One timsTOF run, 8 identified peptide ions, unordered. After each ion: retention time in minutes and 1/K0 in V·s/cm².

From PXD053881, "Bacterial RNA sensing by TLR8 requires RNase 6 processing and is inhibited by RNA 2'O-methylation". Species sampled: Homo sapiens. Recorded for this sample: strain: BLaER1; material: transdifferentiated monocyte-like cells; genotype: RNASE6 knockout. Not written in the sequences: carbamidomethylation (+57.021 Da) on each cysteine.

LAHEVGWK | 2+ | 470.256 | 13.3 min | 0.826
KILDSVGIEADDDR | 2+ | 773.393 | 39.4 min | 1.021
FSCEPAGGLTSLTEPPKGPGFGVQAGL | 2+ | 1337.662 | 82.0 min | 1.330
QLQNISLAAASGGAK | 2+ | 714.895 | 41.0 min | 0.982
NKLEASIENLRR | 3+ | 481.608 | 31.0 min | 0.801
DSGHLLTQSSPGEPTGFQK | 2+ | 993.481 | 39.9 min | 1.125
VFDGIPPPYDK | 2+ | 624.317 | 52.6 min | 0.916
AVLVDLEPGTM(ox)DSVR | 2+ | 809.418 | 58.2 min | 1.044